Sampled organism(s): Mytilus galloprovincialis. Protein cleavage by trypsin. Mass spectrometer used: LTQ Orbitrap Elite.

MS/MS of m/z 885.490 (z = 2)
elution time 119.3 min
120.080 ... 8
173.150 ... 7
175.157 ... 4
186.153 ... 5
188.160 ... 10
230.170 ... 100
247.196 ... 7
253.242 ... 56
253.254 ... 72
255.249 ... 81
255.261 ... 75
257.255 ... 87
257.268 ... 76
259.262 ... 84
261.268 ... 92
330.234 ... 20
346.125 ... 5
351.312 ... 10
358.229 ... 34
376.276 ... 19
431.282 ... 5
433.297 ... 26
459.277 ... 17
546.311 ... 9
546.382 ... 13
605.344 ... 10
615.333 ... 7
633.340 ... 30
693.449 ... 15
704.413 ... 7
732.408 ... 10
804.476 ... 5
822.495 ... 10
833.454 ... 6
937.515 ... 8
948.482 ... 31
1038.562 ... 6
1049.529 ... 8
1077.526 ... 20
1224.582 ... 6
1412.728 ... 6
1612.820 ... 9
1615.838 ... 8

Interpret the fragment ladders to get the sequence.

In neutral form, the 2+ precursor at m/z 885.490 has a mass of 1768.965 Da.

Take water plus a proton (19.018) as the start and read the y series from the C-terminus:
y1 376.276: +357.258 = K(+229.16)
y2 433.297: +57.021 = G
y3 546.382: +113.085 = L/I
y4 693.449: +147.067 = F
y5 822.495: +129.046 = E
y6 937.515: +115.020 = D
y7 1038.562: +101.047 = T
Intact peptide (MH+) less the final y ion: 731.41 = an unread stretch

Starting from a proton (1.007), the b series reads from the N-terminus:
b1 358.229: +357.222 = Q with the terminal +229.16
b2 459.277: +101.048 = T
b3 546.311: +87.034 = S
b4 633.340: +87.029 = S
b5 732.408: +99.068 = V
b6 833.454: +101.046 = T
b7 948.482: +115.028 = D
b8 1077.526: +129.044 = E
b9 1224.582: +147.056 = F
Delta mass, final b ion to full peptide (MH+ minus water): 527.38 = an unread stretch

The matched peptide is [TMT6plex]-QTSSVTDEFLGK[TMT6plex], calculated mass 1768.961 Da. Telling L from I takes more than these masses.

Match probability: 0.99
Ions assigned: 376.276: y1+, 433.297: y2+, 546.382: y3+, 693.449: y4+, 822.495: y5+, 937.515: y6+, 1038.562: y7+, 358.229: b1+, 459.277: b2+, 546.311: b3+, 633.340: b4+, 732.408: b5+, 833.454: b6+, 948.482: b7+, 1077.526: b8+, 1224.582: b9+, 804.476: y5-H2O+, 615.333: b4-H2O+, 330.234: a1+, 431.282: a2+, 605.344: a4+, 704.413: a5+, 1049.529: a8+, 346.125: int. TDE, 120.080: immonium F, 230.170: tag ion